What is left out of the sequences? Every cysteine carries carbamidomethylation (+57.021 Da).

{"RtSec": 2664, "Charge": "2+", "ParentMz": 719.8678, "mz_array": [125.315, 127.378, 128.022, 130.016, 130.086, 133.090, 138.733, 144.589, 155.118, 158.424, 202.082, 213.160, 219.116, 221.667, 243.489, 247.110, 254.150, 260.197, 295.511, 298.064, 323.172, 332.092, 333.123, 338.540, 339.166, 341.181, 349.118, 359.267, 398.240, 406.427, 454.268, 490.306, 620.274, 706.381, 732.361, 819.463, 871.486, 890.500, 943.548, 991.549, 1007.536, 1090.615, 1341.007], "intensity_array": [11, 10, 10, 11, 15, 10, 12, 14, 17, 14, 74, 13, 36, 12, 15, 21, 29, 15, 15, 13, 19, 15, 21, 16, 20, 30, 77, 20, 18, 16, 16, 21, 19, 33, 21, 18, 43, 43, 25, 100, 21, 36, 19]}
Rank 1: SNM[+15.9949]VTALTDMVIK, 99%
Mods: oxidation on M3 | Chemical formula: C60H107N15O21S2 | Intensity explained: 54% | Backbone bonds with an ion: 9 of 12 | Protein: Chitinase ChiA (chiA, A5FB63) | Position in protein: 1370-1382 | Measured neutral mass: 1437.721 Da | Order not fixed by the main ion series: S1-N2, T8-D9, I12-K13
Ion assignments:
130.086  y1-NH3
202.082  b2
213.160  int. VI
219.116  int. M[+15.9949]V-CO
247.110  int. M[+15.9949]V
260.197  y2
332.092  b3-NH3
349.118  b3
359.267  y3
490.306  y4
620.274  b6
706.381  y6
819.463  y7
890.500  y8
991.549  y9
1090.615  y10

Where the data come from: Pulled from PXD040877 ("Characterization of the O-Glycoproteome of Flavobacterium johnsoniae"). The sample comes from Flavobacterium johnsoniae UW101. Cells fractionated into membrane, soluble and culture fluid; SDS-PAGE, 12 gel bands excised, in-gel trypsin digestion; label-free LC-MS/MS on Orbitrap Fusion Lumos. Proteolytic enzyme: trypsin. The peptides were measured on Orbitrap Fusion Lumos.